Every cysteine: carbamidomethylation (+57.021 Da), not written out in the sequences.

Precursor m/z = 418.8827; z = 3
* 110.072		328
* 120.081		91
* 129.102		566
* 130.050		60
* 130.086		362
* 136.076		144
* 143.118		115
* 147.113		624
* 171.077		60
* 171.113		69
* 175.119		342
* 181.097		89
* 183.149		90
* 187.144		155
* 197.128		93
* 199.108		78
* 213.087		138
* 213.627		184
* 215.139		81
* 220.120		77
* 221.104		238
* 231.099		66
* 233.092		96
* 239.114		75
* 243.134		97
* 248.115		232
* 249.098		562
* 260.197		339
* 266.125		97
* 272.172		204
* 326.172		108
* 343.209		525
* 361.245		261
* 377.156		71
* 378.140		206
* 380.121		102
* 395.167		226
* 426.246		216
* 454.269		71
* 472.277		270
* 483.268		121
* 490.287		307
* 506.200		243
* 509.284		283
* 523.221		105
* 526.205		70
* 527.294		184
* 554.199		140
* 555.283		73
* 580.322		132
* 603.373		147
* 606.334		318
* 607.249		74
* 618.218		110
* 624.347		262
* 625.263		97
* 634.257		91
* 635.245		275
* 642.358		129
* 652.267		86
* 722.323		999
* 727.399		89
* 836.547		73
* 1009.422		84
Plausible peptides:
* QHEQELETLK: 0.99
Formula: C53H87N15O20; Error: +0.9 ppm; Protein: Structural maintenance of chromosomes protein (LOC118275639, A0A9R0DDT6); Residues: 811-820; Taxon: Spodoptera frugiperda; Measured neutral mass: 1253.626 Da
Peak assignments: 147.113 = y(1), 129.102 = y(1)-H2O, 249.098 = b(2)-NH3, 130.086 = y(1)-NH3, 260.197 = y(2), 110.072 = imm H, 490.287 = y(4), 635.245 = b(5)-NH3, 472.277 = y(4)-H2O, 361.245 = y(3), 506.200 = b(4)-NH3, 248.115 = b(2)-H2O, 395.167 = b(3), 378.140 = b(3)-NH3, 603.373 = y(5), 523.221 = b(4), 266.125 = b(2), 634.257 = b(5)-H2O, 652.267 = b(5), 555.283 = y(9)-NH3(2+), 377.156 = b(3)-H2O

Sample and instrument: Species listed for the study: Spodoptera frugiperda and Trichoplusia ni. Conditions of this sample: strain: Sf21; material: cells; extract: tryptic peptides, high pH reversed-phase prefractionated; method: MaxQuant Andromeda peak list, HCD FTMS. The protease used was trypsin. Multiply charged fragments may be listed at their singly charged m/z, since the data were charge-deconvoluted.